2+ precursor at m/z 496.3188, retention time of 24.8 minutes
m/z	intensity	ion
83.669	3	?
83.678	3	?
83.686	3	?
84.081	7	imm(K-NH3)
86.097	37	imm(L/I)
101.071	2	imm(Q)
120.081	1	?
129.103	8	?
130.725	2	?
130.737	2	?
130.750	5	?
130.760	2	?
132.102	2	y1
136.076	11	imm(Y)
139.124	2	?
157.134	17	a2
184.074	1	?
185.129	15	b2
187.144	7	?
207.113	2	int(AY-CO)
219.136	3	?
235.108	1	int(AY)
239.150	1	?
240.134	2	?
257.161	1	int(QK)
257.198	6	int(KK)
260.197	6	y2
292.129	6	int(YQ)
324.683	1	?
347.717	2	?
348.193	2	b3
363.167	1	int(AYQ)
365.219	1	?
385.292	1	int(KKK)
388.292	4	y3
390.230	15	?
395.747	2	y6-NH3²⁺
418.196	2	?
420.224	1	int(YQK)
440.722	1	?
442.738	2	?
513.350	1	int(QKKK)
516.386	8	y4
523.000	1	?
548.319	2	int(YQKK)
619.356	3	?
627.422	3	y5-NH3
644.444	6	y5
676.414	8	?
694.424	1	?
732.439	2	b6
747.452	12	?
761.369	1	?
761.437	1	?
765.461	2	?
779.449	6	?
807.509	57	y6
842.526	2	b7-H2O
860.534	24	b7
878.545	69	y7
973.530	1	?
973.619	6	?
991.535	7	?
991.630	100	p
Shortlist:
#1 IAYQKKKL, very strong
Calculated monoisotopic mass: 990.6226 Da
Mass error: +0.4 ppm
Explained intensity: 77%
From protein: CD99 antigen (CD99, P14209)
Location: 146-153
Organism: Homo sapiens
Precursor neutral mass: 990.623 Da
Order not shown by the fragments: none

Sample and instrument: Organism(s): Homo sapiens. Sample details: material: lung tumor tissue; clinical group: non-small cell lung carcinoma; extract: MHC class I immunoprecipitation (W6/32), eluted peptides. The workflow contained no protease digestion step. Instrument for these spectra: orbitrap.